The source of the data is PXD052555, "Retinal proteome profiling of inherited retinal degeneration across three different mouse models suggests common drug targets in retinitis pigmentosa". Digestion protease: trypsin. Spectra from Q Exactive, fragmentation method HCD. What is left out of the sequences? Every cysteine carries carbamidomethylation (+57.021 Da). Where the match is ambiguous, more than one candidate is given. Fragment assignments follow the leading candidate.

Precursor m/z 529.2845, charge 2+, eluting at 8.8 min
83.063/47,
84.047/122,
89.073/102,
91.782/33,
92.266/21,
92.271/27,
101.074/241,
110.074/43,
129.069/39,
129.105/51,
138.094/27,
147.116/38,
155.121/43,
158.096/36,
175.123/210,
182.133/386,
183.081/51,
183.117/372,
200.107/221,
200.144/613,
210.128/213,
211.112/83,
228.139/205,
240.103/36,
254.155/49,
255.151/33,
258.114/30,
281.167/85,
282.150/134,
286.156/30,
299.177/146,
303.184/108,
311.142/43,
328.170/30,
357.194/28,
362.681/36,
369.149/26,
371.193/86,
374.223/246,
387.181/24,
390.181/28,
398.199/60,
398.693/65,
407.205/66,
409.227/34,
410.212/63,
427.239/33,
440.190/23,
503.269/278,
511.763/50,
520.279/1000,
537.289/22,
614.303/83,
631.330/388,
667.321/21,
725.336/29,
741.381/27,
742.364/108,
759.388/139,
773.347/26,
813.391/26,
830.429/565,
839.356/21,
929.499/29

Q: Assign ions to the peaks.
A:
281.167	b3-H2O+
299.177	b3+
371.193	int. QLE
390.181	y3+
409.227	b4-H2O+
410.212	b4-NH3+
427.239	b4+
503.269	y4+
520.279	precursor-H2O++
537.289	b5-H2O+
614.303	y5-NH3+
631.330	y5+
741.381	y6-H2O+
742.364	y6-NH3+
759.388	y6+
813.391	y7-NH3+
830.429	y7+

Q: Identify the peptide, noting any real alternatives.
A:
- ARAQQLELE, probability 85%

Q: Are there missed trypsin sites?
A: The enzyme failed to cut after R2, giving a count of 1.

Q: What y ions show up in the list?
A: y3, y4, y5, y6 and y7.

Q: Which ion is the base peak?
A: The ion precursor-H2O++ accounts for m/z 520.279: the whole peptide after loss of water.

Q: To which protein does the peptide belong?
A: Utrophin (Utrn, E9Q6R7), residues 2014 to 2022.